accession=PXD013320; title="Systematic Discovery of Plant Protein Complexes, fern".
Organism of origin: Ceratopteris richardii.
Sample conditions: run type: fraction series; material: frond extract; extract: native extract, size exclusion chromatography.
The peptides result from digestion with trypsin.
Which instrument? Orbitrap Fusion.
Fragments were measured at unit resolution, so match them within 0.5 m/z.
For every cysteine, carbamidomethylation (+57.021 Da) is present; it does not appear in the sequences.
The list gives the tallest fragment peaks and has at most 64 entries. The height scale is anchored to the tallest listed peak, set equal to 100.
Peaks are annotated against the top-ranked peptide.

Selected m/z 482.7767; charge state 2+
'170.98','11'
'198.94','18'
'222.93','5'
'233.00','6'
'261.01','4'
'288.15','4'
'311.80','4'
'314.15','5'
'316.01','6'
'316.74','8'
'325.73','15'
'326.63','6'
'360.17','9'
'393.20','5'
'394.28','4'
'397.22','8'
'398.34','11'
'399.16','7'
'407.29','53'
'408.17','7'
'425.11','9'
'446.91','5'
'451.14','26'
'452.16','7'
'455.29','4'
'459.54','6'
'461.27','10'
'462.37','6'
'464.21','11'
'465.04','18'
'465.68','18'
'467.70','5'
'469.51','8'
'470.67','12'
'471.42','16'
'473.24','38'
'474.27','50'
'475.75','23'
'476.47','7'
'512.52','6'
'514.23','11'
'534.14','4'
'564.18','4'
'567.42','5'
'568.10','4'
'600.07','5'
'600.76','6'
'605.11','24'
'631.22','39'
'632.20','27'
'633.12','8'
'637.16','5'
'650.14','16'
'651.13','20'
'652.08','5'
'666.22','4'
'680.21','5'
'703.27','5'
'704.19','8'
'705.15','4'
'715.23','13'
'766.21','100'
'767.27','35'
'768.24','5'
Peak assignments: 288.15 y2 +LR, 451.14 y3 +Y, 564.18 y4 +L, 651.13 y5 +S, 766.21 y6 +D, 198.94 b2 +VV, 314.15 b3 +D, 514.23 b5 +SL, 170.98 a2, 452.16 y3 isotope, 652.08 y5 isotope, 767.27 y6 isotope
Suggested sequence: VVDSLYLR
Assignment confidence: very high, 98%
Modifications: none
Elemental formula: C44H73N11O13
Error: -0.1 ppm
Observed mass: 963.539 Da